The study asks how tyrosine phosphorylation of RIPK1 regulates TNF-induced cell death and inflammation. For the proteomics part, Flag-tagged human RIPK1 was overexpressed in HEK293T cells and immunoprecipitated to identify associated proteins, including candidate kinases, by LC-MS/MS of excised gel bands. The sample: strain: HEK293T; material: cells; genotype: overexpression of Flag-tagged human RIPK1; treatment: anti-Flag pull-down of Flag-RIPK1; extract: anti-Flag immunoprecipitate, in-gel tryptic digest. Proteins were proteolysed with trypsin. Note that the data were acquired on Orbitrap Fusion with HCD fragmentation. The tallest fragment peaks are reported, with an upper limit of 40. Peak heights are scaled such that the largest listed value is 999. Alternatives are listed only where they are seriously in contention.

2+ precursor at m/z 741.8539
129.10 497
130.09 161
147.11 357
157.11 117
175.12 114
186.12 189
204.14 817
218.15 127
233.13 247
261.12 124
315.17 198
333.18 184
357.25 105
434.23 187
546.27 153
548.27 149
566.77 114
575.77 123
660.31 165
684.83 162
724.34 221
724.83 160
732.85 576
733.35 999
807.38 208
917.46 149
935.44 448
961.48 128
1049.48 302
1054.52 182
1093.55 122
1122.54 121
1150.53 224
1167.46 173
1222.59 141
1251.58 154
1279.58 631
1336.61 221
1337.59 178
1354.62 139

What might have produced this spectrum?
RPYENFQNTEGK
Chance of being right: 99%
Next best: n/a

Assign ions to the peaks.
y1-18 (129.10) | y1-17 (130.09) | y1 (147.11) | y2-18 (186.12) | y2 (204.14) | internal-PY-28 (233.13) | internal-PY (261.12) | y3-18 (315.17) | y3 (333.18) | y4 (434.23) | b4 (546.27) | y5 (548.27) | b9-18(2+) (566.77) | b9(2+) (575.77) | b5 (660.31) | prec-18(2+) (732.85) | prec-17(2+) (733.35) | b6 (807.38) | b7 (935.44) | b8 (1049.48) | a9 (1122.54) | b9 (1150.53) | a10 (1251.58) | b10 (1279.58) | b11 (1336.61)

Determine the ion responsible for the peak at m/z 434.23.
That's y4 at m/z 434.23, in other words the last 4 residues (TEGK), charge 1+.

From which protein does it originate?
Receptor-interacting serine/threonine-protein kinase 1 (RIPK1, Q13546), residues 424 to 435.